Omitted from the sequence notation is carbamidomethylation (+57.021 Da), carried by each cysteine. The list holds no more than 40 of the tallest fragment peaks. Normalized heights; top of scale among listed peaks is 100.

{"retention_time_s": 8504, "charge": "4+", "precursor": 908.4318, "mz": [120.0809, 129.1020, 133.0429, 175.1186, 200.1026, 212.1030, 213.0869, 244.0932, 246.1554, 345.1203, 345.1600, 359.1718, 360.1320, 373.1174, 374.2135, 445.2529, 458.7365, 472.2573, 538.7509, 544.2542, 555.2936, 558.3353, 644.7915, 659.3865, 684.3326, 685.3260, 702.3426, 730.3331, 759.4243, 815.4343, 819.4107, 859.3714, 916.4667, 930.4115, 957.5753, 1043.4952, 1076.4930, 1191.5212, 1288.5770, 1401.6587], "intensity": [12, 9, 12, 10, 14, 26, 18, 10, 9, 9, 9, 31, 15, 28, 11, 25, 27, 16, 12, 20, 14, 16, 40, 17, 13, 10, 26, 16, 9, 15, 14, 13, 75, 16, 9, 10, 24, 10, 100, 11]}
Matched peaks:
m/z 175.1186: y1 +R
m/z 246.1554: y2 +A
m/z 374.2135: y3 +Q
m/z 445.2529: y4 +A
m/z 558.3353: y5 +L
m/z 659.3865: y6 +T
m/z 819.4107: y7 +C
m/z 916.4667: y8 +P
m/z 458.7365: y8(2+)
m/z 1076.4930: y9 +C
m/z 538.7509: y9(2+)
m/z 1191.5212: y10 +D
m/z 1288.5770: y11 +P
m/z 644.7915: y11(2+)
m/z 1401.6587: y12 +L
m/z 200.1026: b2 +AQ
m/z 360.1320: b3 +C
m/z 544.2542: b5 +LA
m/z 730.3331: b6 +W
m/z 859.3714: b7 +E
m/z 930.4115: b8 +A
m/z 1043.4952: b9 +L
m/z 702.3426: a6
m/z 212.1030: internal-PN
m/z 213.0869: internal-PD
m/z 244.0932: internal-DQ
m/z 345.1600: internal-CLA
m/z 359.1718: internal-PNF
m/z 373.1174: internal-PDC
m/z 472.2573: internal-LPNF
m/z 120.0809: immonium F
m/z 133.0429: immonium C(cam)
Best candidate: AQCLAWEALEDQLPNFLTELPDCPCTLAQAR
Estimated probability: 0.99
Alternatives: nothing close
Modified residues: only the fixed ones | Precursor mass error: +0.8 ppm | Backbone bonds with an ion: 19 of 30 | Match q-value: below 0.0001 | Order taken from the database: A1-Q2, L4-A5, E10-E19

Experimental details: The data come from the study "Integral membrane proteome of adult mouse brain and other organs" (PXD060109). Organism of origin: Mus musculus. Recorded for this sample: genotype: wild type; material: kidney; extract: integral membrane fraction (carbonate-extracted); time: adult. Cleaved with trypsin.